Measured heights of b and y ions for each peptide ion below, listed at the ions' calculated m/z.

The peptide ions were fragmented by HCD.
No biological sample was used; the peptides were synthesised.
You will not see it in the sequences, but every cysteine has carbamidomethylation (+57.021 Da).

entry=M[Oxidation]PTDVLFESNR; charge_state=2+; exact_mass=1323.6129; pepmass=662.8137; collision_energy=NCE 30
175.119 | 0.110 <y1>
245.095 | 0.490 <b2>
289.162 | 0.020 <y2>
346.143 | 0.050 <b3>
376.194 | 0.250 <y3>
383.198 | 0.010 <y6^2+>
461.170 | 0.110 <b4>
505.237 | 0.390 <y4>
560.238 | 0.180 <b5>
589.296 | 0.240 <y10^2+>
652.305 | 1.000 <y5>
673.323 | 0.070 <b6>
765.389 | 0.930 <y6>
820.391 | 0.020 <b7>
864.457 | 0.360 <y7>
979.484 | 0.550 <y8>
1080.532 | 0.550 <y9>
1177.585 | 0.270 <y10>
//

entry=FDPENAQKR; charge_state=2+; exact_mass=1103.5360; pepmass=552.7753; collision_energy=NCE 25
263.103 | 0.040 <b2>
421.728 | 1.000 <y7^2+>
479.241 | 0.050 <y8^2+>
616.353 | 0.020 <y5>
842.448 | 0.060 <y7>
//

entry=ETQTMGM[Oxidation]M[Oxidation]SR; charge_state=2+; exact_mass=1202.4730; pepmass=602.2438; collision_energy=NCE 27
175.119 | 0.040 <y1>
231.098 | 0.050 <b2>
262.151 | 0.080 <y2>
359.156 | 0.040 <b3>
372.646 | 0.070 <y6^2+>
409.186 | 0.090 <y3>
423.169 | 0.050 <y7^2+>
460.204 | 0.070 <b4>
487.199 | 0.100 <y8^2+>
537.722 | 0.030 <y9^2+>
556.222 | 0.100 <y4>
613.243 | 1.000 <y5>
744.284 | 0.450 <y6>
845.331 | 0.550 <y7>
973.390 | 0.110 <y8>
//

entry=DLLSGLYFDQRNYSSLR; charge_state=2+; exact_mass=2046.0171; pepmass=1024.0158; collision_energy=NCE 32
175.119 | 0.030 <y1>
229.118 | 0.020 <b2>
512.270 | 0.110 <y8^2+>
966.502 | 0.060 <y16^2+>
1023.533 | 0.030 <y8>
1024.499 | 1.000 <b9>
//

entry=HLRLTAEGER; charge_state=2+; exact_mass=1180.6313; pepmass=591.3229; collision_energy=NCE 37
175.119 | 1.000 <y1>
251.150 | 0.380 <b2>
361.183 | 0.390 <y3>
407.251 | 0.090 <b3>
411.235 | 0.050 <b7^2+>
439.746 | 0.080 <b8^2+>
466.251 | 0.160 <y8^2+>
522.793 | 0.120 <y9^2+>
561.263 | 0.130 <y5>
662.310 | 0.170 <y6>
692.420 | 0.070 <b6>
775.394 | 0.360 <y7>
821.463 | 0.240 <b7>
878.484 | 0.100 <b8>
1007.527 | 0.230 <b9>
//

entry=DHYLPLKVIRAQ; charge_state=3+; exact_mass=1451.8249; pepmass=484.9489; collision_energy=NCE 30
147.076 | 0.270 <y1>
218.114 | 0.030 <y2>
253.093 | 0.530 <b2>
293.687 | 0.030 <y5^2+>
357.735 | 0.150 <y6^2+>
374.215 | 0.140 <y3>
414.277 | 0.020 <y7^2+>
416.156 | 0.430 <b3>
434.240 | 0.040 <b7^2+>
462.803 | 0.390 <y8^2+>
483.774 | 0.070 <b8^2+>
487.299 | 0.620 <y4>
519.345 | 0.080 <y9^2+>
529.241 | 0.560 <b4>
586.367 | 1.000 <y5>
600.877 | 0.240 <y10^2+>
626.293 | 0.160 <b5>
714.462 | 0.380 <y6>
739.377 | 0.180 <b6>
827.546 | 0.050 <y7>
924.599 | 0.070 <y8>
//

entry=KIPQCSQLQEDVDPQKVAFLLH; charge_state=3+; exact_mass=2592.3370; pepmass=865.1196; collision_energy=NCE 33
156.077 | 1.000 <y1>
242.186 | 0.060 <b2>
269.161 | 0.220 <y2>
382.245 | 0.050 <y3>
467.298 | 0.020 <b4>
526.816 | 0.200 <y9^2+>
529.313 | 0.050 <y4>
584.330 | 0.030 <y10^2+>
600.350 | 0.070 <y5>
633.864 | 0.020 <y11^2+>
699.419 | 0.050 <y6>
827.514 | 0.050 <y7>
876.470 | 0.010 <y15^2+>
955.503 | 0.020 <b8>
1052.625 | 0.080 <y9>
1064.031 | 0.020 <y18^2+>
1083.562 | 0.010 <b9>
1167.652 | 0.020 <y10>
1176.586 | 0.030 <y20^2+>
//

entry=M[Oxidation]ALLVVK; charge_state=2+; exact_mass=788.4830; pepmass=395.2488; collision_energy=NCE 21
147.113 | 0.540 <y1>
219.080 | 0.490 <b2>
246.181 | 0.480 <y2>
286.213 | 0.080 <y5^2+>
332.164 | 0.320 <b3>
345.250 | 0.390 <y3>
445.248 | 0.120 <b4>
458.334 | 0.780 <y4>
544.316 | 0.190 <b5>
571.418 | 1.000 <y5>
642.455 | 0.530 <y6>
//

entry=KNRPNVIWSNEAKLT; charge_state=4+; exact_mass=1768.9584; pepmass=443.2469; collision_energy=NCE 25
120.066 | 0.330 <y1>
233.150 | 0.070 <y2>
281.166 | 0.010 <y5^2+>
305.675 | 0.010 <b5^2+>
336.863 | 0.210 <b8^3+>
338.187 | 0.050 <y6^2+>
355.209 | 0.180 <b6^2+>
361.245 | 0.320 <y3>
399.246 | 0.020 <b3>
411.751 | 1.000 <b7^2+>
432.282 | 0.510 <y4>
446.902 | 0.030 <b11^3+>
504.791 | 0.410 <b8^2+>
531.285 | 0.020 <y9^2+>
548.307 | 0.340 <b9^2+>
550.974 | 0.030 <b14^3+>
561.324 | 0.220 <y5>
605.328 | 0.260 <b10^2+>
669.849 | 0.030 <b11^2+>
675.367 | 0.080 <y6>
705.368 | 0.050 <b12^2+>
709.410 | 0.030 <b6>
762.399 | 0.020 <y7>
769.415 | 0.010 <b13^2+>
822.494 | 0.050 <b7>
//